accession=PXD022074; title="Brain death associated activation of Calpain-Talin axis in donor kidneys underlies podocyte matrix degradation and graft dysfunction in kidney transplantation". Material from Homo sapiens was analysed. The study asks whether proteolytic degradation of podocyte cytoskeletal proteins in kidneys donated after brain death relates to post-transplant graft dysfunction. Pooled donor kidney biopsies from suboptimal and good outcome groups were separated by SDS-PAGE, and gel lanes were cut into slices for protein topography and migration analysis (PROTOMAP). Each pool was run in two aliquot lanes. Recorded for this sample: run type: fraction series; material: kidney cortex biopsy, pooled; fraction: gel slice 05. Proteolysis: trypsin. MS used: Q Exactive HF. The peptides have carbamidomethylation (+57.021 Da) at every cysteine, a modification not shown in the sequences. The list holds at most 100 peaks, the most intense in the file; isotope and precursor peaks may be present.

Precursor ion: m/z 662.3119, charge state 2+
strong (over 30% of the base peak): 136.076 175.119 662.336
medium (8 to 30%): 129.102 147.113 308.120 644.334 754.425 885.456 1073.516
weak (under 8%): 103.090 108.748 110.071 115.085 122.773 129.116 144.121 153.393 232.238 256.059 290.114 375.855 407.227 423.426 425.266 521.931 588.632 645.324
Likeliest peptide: YSGMMETVHIR
Posterior probability: 99%
Precursor error: -1.4 ppm; Precursor neutral mass: 1322.609 Da; Stretches of unproven order: Y1-S2, E6-V8, H9-I10
Assignments:
ion	m/z
immonium H	110.071
immonium Y	136.076
y1	175.119
b3-H2O	290.114
b3	308.120
y3	425.266
y6	754.425
y7	885.456
y9	1073.516